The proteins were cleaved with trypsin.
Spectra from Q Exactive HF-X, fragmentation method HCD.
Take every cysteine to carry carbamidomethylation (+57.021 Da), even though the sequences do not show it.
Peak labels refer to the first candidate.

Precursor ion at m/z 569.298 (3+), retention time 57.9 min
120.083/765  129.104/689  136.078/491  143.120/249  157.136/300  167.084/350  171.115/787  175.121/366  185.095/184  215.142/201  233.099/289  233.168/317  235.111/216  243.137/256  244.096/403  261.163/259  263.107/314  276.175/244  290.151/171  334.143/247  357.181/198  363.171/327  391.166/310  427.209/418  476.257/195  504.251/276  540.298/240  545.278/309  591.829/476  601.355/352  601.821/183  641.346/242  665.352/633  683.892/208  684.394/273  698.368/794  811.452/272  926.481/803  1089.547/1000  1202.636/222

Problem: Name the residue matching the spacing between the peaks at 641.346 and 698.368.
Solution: Difference 57.022, in line with glycine (G) (residue mass 57.021).

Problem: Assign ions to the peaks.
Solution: y1+ +R = 175.12, y2+ +D = 290.15, y3+ +H = 427.21, y4+ +L = 540.30, y5+ +T = 641.35, y6+ +G = 698.37, y7+ +L = 811.45, y8+ +S(fo) = 926.48, y9+ +Y = 1089.55, y9++ = 545.28, y10+ +L = 1202.64, y10++ = 601.82, b2+ +IG = 171.12, b4+ +AD = 357.18, b5+ +F = 504.25, a2+ = 143.12, a5+ = 476.26, int TL = 215.14, int FL-CO = 233.17, int DF-CO = 235.11, int GAD = 244.10, int FL = 261.16, int DF = 263.11, int ADF = 334.14, int GADF = 391.17, immonium F = 120.08, immonium Y = 136.08

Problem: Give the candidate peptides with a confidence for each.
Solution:
1. IGADFLYS(fo)LGTLHDR (good, 90%)

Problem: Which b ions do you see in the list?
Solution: b2, b4 and b5.

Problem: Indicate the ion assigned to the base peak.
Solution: The ion y9+ accounts for m/z 1089.547: the last 9 residues (YSLGTLHDR), charge 1+.

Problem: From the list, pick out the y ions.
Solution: y1, y2, y3, y4, y5, y6, y7, y8, y9 and y10.

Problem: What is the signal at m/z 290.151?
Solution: For m/z 290.151, the assignment is y2+: the last 2 residues (DR), charge 1+.